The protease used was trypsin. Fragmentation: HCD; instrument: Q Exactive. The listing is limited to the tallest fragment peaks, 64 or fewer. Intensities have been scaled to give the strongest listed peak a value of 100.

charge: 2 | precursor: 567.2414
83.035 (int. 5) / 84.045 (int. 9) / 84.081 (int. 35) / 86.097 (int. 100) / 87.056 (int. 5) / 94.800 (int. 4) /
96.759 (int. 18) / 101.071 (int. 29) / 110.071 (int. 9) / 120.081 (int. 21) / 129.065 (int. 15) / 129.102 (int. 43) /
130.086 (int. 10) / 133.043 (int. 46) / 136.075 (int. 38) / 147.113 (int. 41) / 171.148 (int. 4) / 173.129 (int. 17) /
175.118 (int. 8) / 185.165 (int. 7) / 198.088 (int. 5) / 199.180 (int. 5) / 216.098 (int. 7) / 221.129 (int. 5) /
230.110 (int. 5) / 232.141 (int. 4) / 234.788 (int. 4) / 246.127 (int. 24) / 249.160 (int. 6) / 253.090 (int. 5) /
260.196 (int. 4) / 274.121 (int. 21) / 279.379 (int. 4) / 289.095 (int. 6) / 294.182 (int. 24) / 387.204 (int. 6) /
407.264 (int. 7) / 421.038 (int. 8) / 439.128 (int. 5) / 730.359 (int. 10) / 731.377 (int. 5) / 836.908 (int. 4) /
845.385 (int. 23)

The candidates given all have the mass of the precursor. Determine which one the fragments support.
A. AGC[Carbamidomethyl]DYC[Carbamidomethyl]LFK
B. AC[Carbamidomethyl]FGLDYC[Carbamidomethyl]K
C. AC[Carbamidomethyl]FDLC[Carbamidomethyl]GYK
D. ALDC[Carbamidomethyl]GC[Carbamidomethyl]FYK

Answer: A, AGC[Carbamidomethyl]DYC[Carbamidomethyl]LFK.

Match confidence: 99%
Interpreted peaks: {"84.081": "K-NH3 immonium", "86.097": "L/I immonium", "101.071": "a2", "120.081": "F immonium", "129.065": "b2", "129.102": "y1-H2O", "130.086": "y1-NH3", "133.043": "C(cam) immonium", "136.075": "Y immonium", "147.113": "y1", "246.127": "int C[Carbamidomethyl]L-CO", "274.121": "int C[Carbamidomethyl]L", "289.095": "b3", "294.182": "y2", "407.264": "y3", "439.128": "int C[Carbamidomethyl]DY", "730.359": "y5", "845.385": "y6"}